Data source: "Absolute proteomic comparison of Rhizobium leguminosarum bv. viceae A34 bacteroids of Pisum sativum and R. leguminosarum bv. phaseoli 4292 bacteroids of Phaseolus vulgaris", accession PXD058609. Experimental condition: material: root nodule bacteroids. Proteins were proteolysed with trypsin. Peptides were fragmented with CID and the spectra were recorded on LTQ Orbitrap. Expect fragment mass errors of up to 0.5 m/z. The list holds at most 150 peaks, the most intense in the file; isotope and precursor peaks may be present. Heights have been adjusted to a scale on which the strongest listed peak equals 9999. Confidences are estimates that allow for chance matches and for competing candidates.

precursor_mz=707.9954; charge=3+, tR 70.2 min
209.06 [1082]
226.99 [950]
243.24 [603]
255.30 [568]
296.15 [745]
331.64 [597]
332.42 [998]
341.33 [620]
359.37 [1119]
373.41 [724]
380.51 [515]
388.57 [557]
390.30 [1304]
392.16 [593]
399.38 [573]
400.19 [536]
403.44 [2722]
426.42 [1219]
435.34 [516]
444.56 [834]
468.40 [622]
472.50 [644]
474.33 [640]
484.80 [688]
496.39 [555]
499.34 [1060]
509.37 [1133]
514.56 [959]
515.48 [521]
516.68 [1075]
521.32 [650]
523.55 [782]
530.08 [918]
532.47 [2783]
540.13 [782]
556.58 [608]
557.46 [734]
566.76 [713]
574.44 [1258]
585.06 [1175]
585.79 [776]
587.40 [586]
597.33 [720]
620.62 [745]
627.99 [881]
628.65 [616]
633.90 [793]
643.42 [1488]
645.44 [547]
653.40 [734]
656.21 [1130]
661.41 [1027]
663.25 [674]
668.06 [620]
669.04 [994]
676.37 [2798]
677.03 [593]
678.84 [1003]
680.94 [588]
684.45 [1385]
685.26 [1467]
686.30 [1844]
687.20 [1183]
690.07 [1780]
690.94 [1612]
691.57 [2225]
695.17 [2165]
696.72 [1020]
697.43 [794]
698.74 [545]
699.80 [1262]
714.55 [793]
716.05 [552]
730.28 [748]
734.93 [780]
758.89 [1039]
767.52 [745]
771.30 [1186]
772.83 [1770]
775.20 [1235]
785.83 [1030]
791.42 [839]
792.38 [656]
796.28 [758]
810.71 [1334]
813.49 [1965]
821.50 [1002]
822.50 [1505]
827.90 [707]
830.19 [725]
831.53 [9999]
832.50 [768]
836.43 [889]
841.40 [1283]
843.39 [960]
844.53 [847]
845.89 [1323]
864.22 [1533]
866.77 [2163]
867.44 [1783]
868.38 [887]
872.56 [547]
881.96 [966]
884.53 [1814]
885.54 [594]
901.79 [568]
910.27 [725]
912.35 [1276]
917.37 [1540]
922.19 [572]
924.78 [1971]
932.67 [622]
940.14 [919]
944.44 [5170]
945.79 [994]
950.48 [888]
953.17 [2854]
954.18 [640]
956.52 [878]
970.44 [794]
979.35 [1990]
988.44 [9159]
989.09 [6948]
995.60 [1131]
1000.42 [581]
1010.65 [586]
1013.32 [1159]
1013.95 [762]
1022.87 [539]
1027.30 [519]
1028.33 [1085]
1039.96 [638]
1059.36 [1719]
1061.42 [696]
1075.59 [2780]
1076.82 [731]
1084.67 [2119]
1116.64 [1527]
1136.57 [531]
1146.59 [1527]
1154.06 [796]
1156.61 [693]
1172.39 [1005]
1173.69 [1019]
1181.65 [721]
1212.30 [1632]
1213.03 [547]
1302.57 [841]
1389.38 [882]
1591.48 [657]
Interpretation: VDGDSESQVAAIESC(cam)IADGAK
Confidence: 90%
Mass error: +5.3 ppm | Backbone bonds with an ion: 10 of 20 | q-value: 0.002 | Order not shown by the fragments: V1-S5, E6-S7, Q8-V9, S14-C15, D18-G19, A20-K21
Fragment assignments: 390.30: y4; 574.44: y6; 821.50: y8; 950.48: y9; 532.47: y10++; 474.33: b5; 690.07: b7; 917.37: b9; 1059.36: b11; 530.08: b11++; 1172.39: b12; 831.53: b16++; 866.77: b17++; 953.17: b19++; 822.50: b16-H2O++; 988.44: b10 or b20++